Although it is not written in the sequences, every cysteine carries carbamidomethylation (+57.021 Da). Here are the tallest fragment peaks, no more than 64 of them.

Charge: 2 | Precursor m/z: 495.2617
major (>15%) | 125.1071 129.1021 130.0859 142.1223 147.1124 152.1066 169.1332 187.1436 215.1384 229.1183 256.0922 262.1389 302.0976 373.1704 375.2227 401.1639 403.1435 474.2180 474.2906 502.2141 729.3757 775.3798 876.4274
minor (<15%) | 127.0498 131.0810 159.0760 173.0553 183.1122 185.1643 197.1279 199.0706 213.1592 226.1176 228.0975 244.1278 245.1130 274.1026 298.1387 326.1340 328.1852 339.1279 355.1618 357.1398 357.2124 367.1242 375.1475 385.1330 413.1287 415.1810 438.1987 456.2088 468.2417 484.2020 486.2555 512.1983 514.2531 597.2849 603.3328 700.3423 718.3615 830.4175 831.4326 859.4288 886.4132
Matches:
  LTGS[+27.9949]EVLDK [fairly confident, 90%]
PTMs: formylation on S4
Formula: C42H72N10O17
Monoisotopic mass: 988.5077 Da
Precursor mass error: +1.2 ppm
Observed mass: 988.509 Da
Order not shown by the fragments: none
Peaks accounted for:
129.1021,y1-18
130.0859,y1-17
131.0810,internal TG-28
147.1124,y1
159.0760,internal TG
173.0553,internal GS[+27.9949]
185.1643,internal VL-28
187.1436,a2
197.1279,b2-18
213.1592,internal VL
215.1384,b2
229.1183,internal EV
244.1278,y2-18
245.1130,y2-17
256.0922,internal TGS[+27.9949]-18
262.1389,y2
274.1026,internal TGS[+27.9949]
302.0976,internal GS[+27.9949]E
328.1852,internal VLD
357.2124,y3-18
375.2227,y3
401.1639,internal GS[+27.9949]EV
403.1435,internal TGS[+27.9949]E
474.2906,y4
486.2555,precursor-18(2+)
597.2849,b6-18
603.3328,y5
700.3423,y6-18
718.3615,y6
775.3798,y7
876.4274,y8

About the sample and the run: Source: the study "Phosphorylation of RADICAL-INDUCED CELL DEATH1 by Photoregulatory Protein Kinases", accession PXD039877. Species: Arabidopsis thaliana. The study asks which kinases phosphorylate the plant transcriptional co-regulator RCD1 and where. Recombinant GST-RCD1 was phosphorylated in vitro by each of four photoregulatory protein kinases (PPK1-4) or left without kinase, and phosphopeptides were mapped by LC-MS/MS; an in vivo immunoprecipitate of RCD1 from Arabidopsis was also analysed. Experimental condition: material: recombinant GST-RCD1 protein; treatment: in vitro kinase assay with GST-PPK4; extract: TiO2 phosphopeptide enrichment. The digest was prepared with trypsin. Data were collected with HCD fragmentation on Q Exactive HF.